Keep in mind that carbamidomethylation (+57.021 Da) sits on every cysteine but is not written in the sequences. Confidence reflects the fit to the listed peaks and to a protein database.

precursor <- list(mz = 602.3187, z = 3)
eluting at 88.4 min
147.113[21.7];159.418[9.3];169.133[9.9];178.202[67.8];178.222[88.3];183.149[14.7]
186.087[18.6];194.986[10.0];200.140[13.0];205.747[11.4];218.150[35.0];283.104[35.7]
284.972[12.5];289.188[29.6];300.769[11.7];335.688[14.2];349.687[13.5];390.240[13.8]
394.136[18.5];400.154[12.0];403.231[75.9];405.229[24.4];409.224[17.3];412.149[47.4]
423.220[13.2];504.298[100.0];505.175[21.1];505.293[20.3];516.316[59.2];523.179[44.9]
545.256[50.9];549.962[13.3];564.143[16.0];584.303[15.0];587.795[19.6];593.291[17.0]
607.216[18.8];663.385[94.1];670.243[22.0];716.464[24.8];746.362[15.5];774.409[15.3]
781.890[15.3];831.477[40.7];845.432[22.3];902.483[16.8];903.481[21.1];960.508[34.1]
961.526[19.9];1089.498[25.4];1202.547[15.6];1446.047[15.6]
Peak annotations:
m/z 405.23: y3
m/z 423.22: b7 2+
m/z 504.30: y4
m/z 545.26: b9 2+
m/z 746.36: b6
m/z 831.48: y7
m/z 845.43: b7
m/z 1089.50: b9
Peptide: NKRDTMVEDLVVMVR - confident
Modifications: none | Monoisotopic mass: 1803.9335 Da | Bond coverage: 6 of 14 | Measured neutral mass: 1803.934 Da | Order not fixed by the main ion series: N1-M6, L10-V11, M13-R15

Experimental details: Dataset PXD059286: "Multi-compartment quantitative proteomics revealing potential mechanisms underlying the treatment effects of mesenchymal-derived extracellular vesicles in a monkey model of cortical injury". The sample derives from Macaca mulatta. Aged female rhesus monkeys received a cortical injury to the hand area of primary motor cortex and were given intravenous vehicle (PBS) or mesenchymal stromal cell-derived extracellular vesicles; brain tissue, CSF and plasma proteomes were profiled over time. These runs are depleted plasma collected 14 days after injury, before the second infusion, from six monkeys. The sample: material: depleted plasma; health: cortical injury of primary motor cortex; time: 14 days after injury (before second infusion). The protein sample was treated with trypsin for digestion. These are HCD spectra acquired on Orbitrap Fusion Lumos.